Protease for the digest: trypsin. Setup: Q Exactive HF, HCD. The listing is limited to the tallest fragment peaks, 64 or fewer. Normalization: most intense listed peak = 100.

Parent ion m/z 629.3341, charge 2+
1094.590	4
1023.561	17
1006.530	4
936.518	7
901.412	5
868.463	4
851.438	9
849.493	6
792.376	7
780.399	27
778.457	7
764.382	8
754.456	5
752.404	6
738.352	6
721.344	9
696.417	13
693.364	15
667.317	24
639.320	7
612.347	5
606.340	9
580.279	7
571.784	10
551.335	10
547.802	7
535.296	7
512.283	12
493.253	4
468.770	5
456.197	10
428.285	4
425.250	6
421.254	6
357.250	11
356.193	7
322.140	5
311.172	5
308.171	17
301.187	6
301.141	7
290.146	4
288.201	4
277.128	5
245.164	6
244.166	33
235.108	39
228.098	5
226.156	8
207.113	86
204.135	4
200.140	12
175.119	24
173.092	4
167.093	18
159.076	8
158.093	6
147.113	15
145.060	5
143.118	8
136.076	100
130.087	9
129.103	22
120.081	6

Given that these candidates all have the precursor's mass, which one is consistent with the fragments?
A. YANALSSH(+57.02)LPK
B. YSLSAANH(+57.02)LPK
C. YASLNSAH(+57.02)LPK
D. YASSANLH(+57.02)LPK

Chosen: D (YASSANLH(+57.02)LPK). b and y ions matched: 10 for A, 7 for B, 13 for C and 16 for D.

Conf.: fairly confident, 90%
Labelled peaks:
mz,ion
129.103,y1-H2O
130.087,y1-NH3
136.076,imm Y
147.113,y1
159.076,int(AS)
207.113,a2
226.156,y2-H2O
235.108,b2
244.166,y2
308.171,int(LH(+57.02))
322.140,b3
357.250,y3
421.254,int(LH(+57.02)L)
425.250,y7^2+
468.770,y8^2+
493.253,int(ANLH(+57.02))
512.283,y9^2+
535.296,int(NLH(+57.02)L)
547.802,y10^2+
551.335,y4
778.457,y6
849.493,y7
901.412,b8
936.518,y8
1006.530,y9-NH3
1023.561,y9
1094.590,y10